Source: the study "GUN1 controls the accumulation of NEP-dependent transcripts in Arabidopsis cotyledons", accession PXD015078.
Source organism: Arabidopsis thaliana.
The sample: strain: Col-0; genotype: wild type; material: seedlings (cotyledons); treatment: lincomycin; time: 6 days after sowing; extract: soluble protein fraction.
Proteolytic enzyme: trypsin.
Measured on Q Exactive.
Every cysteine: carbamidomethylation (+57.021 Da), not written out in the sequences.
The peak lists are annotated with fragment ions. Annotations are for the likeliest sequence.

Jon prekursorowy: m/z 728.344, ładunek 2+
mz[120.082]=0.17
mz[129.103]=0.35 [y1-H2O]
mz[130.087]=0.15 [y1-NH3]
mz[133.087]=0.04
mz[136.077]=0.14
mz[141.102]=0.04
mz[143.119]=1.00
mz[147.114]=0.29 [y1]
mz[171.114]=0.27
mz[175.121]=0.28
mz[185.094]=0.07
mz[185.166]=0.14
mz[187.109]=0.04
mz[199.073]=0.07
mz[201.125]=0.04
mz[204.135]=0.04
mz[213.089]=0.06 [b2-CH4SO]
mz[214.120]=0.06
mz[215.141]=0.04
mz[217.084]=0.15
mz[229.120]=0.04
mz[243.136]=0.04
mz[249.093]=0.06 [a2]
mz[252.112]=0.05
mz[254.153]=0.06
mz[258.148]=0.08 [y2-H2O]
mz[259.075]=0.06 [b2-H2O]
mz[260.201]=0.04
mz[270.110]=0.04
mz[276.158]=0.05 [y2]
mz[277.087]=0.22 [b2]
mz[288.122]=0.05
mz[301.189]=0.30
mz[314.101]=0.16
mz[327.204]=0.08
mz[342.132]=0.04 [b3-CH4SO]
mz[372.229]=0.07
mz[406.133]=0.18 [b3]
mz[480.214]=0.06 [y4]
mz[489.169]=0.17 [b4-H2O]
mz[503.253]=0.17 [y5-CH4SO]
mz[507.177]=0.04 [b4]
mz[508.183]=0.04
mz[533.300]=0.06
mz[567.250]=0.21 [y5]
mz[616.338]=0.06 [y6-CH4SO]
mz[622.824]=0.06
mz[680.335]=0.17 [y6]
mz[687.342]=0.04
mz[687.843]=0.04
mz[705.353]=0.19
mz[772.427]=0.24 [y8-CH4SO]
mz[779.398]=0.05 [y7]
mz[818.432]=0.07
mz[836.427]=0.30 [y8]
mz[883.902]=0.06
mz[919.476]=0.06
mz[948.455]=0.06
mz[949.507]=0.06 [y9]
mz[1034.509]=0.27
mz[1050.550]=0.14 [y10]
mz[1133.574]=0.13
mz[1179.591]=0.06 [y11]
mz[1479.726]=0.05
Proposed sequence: M[Oxidation]EETIGVISGM[Oxidation]EK - 0.99
PTMs: oxidation on M1 and oxidation on M11
Chemical formula: C59H102N14O24S2
Calculated monoisotopic mass: 1454.6633 Da
Bond coverage: 10 of 12
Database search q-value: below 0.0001
Order not fixed by the main ion series: M1-E2, G10-M11